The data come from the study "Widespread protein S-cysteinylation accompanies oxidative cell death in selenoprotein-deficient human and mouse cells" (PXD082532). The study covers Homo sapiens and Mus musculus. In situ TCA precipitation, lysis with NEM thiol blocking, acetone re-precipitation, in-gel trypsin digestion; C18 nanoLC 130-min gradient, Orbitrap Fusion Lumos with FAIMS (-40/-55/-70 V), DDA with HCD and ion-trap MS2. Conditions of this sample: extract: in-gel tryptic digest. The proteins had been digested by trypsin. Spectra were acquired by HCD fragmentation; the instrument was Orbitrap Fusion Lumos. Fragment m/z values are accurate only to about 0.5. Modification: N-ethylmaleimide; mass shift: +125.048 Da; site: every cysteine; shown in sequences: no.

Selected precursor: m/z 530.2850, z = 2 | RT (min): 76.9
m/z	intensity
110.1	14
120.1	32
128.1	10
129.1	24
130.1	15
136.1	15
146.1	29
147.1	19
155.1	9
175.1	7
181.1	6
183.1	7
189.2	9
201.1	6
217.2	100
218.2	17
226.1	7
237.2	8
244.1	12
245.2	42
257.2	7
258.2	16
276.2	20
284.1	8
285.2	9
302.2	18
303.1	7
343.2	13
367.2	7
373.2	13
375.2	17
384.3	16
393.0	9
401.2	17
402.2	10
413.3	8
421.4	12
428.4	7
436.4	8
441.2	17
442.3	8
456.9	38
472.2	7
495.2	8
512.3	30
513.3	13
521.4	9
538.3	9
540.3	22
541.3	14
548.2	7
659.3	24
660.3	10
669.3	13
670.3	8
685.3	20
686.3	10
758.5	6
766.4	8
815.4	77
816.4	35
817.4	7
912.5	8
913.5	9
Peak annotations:
- y1, 147.1
- y2, 276.2
- y3, 375.2
- y4, 512.3
- y5, 659.3
- y6, 758.5
- y7, 815.4
- b2, 245.2
- b3, 302.2
- b4, 401.2
- b5, 548.2
- b6, 685.3
- b8, 913.5
- y1-H2O, 129.1
- y2-H2O, 258.2
- y4-NH3, 495.2
- b3-H2O, 284.1
- b7-H2O, 766.4
- a1, 146.1
- a2, 217.2
- a4, 373.2
- prec-H2O^2, 521.4
- imm. H, 110.1
- imm. F, 120.1
- y4 isotope, 513.3
- y5 isotope, 660.3
- b6 isotope, 686.3
- y7 isotope, 816.4
Best candidate: (+26.02)-FAGVFHVEK
Probability correct: 60%
Could also be: n/a